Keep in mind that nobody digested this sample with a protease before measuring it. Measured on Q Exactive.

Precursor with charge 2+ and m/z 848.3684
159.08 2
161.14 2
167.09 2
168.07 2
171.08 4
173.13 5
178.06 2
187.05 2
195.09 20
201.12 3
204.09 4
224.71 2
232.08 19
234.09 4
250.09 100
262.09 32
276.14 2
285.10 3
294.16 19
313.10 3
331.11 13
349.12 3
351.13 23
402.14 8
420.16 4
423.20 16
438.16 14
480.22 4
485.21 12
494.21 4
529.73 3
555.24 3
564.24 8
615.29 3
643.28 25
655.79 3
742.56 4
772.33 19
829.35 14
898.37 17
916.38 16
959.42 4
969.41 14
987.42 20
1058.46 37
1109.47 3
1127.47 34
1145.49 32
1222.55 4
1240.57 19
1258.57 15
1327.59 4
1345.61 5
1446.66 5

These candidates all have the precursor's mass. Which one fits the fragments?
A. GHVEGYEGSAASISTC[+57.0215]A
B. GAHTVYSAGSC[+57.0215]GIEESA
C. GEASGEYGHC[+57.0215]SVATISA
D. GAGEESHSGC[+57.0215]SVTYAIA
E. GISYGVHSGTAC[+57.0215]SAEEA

Choice A (GHVEGYEGSAASISTC[+57.0215]A). How many b and y ions does each candidate match? 19 for A, 0 for B, 0 for C, 0 for D and 0 for E.

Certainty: 0.99
Matched peaks: 159.08 SA internal; 167.09 a2+; 173.13 SI-CO internal; 195.09 b2+; 201.12 SI internal; 232.08 y2-H2O+; 234.09 TC[+57.0215]-CO internal; 250.09 y2+; 262.09 TC[+57.0215] internal; 276.14 b3-H2O+; 294.16 b3+; 331.11 STC[+57.0215]-H2O internal; 349.12 STC[+57.0215] internal; 351.13 y3+; 420.16 y4-H2O+; 423.20 b4+; 438.16 y4+; 480.22 b5+; 485.21 b10-H2O++; 494.21 b10++; 529.73 b11++; 564.24 b12-H2O++; 615.29 a6+; 643.28 b6+; 772.33 b7+; 829.35 b8+; 898.37 b9-H2O+; 916.38 b9+; 959.42 a10+; 969.41 b10-H2O+; 987.42 b10+; 1058.46 b11+; 1127.47 b12-H2O+; 1145.49 b12+; 1240.57 b13-H2O+; 1258.57 b13+; 1327.59 b14-H2O+; 1345.61 b14+; 1446.66 b15+